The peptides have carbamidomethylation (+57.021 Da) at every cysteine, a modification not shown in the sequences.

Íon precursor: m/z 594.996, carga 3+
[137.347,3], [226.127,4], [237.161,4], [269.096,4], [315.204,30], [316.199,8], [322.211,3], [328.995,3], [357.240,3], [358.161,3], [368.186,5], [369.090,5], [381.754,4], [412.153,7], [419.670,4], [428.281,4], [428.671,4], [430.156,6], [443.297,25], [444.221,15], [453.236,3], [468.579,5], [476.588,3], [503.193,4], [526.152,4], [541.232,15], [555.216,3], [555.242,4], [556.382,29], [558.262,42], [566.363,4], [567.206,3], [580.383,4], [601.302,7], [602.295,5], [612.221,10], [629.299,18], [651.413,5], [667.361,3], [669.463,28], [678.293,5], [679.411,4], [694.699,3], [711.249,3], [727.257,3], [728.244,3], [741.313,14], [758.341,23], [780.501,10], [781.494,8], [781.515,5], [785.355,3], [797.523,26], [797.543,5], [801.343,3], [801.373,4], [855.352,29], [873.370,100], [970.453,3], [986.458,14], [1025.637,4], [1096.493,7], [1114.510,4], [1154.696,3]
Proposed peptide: KGSGNNAEDIQILKPAK, probability 99%
Cleavages seen: 10 of 16 | Neutral mass: 1781.966 Da
Interpreted peaks:
[137.347,3] = ?, [226.127,4] = ?, [237.161,4] = ?, [269.096,4] = ?, [315.204,30] = y3, [316.199,8] = ?, [322.211,3] = ?, [328.995,3] = ?, [357.240,3] = ?, [358.161,3] = internal-EDI, [368.186,5] = ?, [369.090,5] = ?, [381.754,4] = ?, [412.153,7] = ?, [419.670,4] = ?, [428.281,4] = ?, [428.671,4] = b9-NH3²⁺, [430.156,6] = internal-NAED, [443.297,25] = y4, [444.221,15] = b5, [453.236,3] = ?, [468.579,5] = ?, [476.588,3] = ?, [503.193,4] = ?, [526.152,4] = ?, [541.232,15] = b6-NH3, [555.216,3] = ?, [555.242,4] = ?, [556.382,29] = y5, [558.262,42] = b6, [566.363,4] = ?, [567.206,3] = ?, [580.383,4] = ?, [601.302,7] = a7, [602.295,5] = ?, [612.221,10] = ?, [629.299,18] = b7, [651.413,5] = ?, [667.361,3] = ?, [669.463,28] = y6, [678.293,5] = ?, [679.411,4] = ?, [694.699,3] = ?, [711.249,3] = ?, [727.257,3] = ?, [728.244,3] = ?, [741.313,14] = b8-NH3, [758.341,23] = b8, [780.501,10] = y7-NH3, [781.494,8] = ?, [781.515,5] = ?, [785.355,3] = ?, [797.523,26] = y7, [797.543,5] = ?, [801.343,3] = ?, [801.373,4] = ?, [855.352,29] = b9-H2O, [873.370,100] = b9, [970.453,3] = ?, [986.458,14] = b10, [1025.637,4] = y9, [1096.493,7] = b11-H2O, [1114.510,4] = b11, [1154.696,3] = ?

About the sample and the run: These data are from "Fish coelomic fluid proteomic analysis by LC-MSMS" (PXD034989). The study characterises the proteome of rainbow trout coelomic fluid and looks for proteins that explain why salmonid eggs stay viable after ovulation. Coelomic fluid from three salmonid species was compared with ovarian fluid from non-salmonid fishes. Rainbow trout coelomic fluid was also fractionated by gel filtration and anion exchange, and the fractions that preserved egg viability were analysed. Enzyme used for proteolysis: trypsin. Instrument | timsTOF Pro.